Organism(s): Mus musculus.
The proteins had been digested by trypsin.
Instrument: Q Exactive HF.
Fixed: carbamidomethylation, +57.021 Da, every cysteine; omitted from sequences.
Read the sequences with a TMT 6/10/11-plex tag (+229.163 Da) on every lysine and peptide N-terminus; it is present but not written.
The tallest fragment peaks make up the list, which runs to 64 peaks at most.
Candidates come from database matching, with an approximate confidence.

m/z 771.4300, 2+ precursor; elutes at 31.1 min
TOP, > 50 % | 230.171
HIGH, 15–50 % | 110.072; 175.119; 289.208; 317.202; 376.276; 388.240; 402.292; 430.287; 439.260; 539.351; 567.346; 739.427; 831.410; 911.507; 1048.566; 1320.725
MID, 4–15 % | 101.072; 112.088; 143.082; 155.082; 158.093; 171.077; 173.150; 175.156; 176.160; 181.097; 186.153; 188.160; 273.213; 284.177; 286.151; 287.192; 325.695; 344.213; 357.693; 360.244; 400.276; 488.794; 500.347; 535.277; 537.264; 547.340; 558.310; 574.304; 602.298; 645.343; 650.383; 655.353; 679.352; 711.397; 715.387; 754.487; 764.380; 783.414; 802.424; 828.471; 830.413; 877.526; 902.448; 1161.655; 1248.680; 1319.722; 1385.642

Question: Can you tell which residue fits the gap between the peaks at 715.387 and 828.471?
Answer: Peak-to-peak difference 113.084; matches leucine or isoleucine (L/I), residue mass 113.084.

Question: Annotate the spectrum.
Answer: intact tag = 230.171; b1 = 317.202; prec-CH4SO++ = 739.427; y1 = 175.119; b2 = 430.287; a3 = 539.351; y8-CH4SO = 911.507; b3 = 567.346; y9-CH4SO = 1048.566; a2 = 402.292; imm. H = 110.072; a1 = 289.208; y7 = 828.471; b4-CH4SO = 650.383; y6 = 715.387; y1-NH3 = 158.093; y10-CH4SO = 1161.655; imm. R-NH3 = 112.088; imm. Q = 101.072; y2-NH3 = 286.151

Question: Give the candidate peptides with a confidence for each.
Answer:
* SLHM(ox)INVQAQR: 0.99

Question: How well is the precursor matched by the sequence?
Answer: The calculated m/z equals 771.4246; accordingly, the error equals +7.0 ppm.

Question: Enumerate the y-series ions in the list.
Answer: y1, y6 and y7.

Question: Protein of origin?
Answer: Nebulin (Neb, A0A571BF58), residues 7374 to 7384.